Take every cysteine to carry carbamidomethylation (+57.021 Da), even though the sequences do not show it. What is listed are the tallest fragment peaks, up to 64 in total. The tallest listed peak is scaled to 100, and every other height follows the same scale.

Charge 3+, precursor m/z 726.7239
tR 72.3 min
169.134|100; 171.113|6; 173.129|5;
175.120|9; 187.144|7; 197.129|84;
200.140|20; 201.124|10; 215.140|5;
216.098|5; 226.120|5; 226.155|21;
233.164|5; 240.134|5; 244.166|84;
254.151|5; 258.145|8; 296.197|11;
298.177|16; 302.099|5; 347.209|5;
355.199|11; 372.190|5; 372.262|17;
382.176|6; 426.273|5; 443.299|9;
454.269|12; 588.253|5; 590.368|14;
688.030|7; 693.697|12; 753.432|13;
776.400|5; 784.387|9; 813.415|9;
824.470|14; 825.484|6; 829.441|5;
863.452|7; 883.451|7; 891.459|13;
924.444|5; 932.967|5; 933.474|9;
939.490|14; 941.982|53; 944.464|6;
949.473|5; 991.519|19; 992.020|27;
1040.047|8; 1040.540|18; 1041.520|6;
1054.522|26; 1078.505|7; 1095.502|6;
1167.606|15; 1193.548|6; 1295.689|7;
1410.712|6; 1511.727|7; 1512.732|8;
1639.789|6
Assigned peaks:
a2	169.13
y1	175.12
b2	197.13
int. LSG-H2O	240.13
int. LSG	258.15
int. PLS	298.18
int. PLSG	355.20
int. LSGN	372.19
a5	426.27
b5	454.27
y20 3+	693.70
y17 2+	891.46
y19 2+	991.52
y19 2+ 13C	992.02
y20 2+	1040.05
y20 2+ 13C	1040.54
b11-NH3	1078.51
b11	1095.50
ID: VPLSGNPDPMSILTDPAQVAR
Estimated probability: 15%
Alternative assignments: LARGQTGAQHFM[+15.9949]RPHVSIR (confidence 10%)
Precursor neutral mass: 2177.150 Da

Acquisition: Protease used: trypsin. The experiment used Q Exactive as its mass spectrometer.